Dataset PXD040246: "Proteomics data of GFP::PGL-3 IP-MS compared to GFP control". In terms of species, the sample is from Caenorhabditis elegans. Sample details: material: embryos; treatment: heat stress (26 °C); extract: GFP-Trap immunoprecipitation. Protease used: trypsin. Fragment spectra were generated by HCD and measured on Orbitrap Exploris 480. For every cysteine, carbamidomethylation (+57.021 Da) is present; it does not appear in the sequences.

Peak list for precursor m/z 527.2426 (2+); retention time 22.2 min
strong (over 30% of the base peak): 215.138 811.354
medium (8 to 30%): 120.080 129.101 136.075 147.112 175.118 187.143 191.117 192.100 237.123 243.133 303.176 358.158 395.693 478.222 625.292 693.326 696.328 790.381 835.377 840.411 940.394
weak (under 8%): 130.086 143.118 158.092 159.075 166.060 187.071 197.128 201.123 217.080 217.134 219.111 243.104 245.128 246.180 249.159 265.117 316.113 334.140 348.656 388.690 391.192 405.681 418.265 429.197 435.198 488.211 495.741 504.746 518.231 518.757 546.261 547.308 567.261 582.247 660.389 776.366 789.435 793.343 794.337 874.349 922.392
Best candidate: LEDAFSSER, probability 90%
Modifications: none
Chemical formula: C44H68N12O18
Precursor mass error: -6.5 ppm
Share of listed intensity explained: 59%
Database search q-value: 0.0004
From protein: MAD (Yeast Mitosis arrest DeFicient) related (mdf-1, G5EFM0)
Species: Caenorhabditis elegans
Precursor neutral mass: 1052.471 Da
Residues the ladder does not order: S7-E8
Peaks accounted for:
- 811.354: y7
- 215.138: a2
- 696.328: y6
- 243.133: b2
- 940.394: y8
- 625.292: y5
- 478.222: y4
- 120.080: Imm-F
- 175.118: y1
- 358.158: b3
- 191.117: internal-AF-CO
- 922.392: y8-H2O
- 391.192: y3
- 793.343: y7-H2O
- 187.071: internal-DA
- 334.140: internal-DAF
- 217.080: internal-SE
- 219.111: internal-AF
- 429.197: b4
- 159.075: internal-DA-CO
- 316.113: internal-EDA
- 158.092: y1-NH3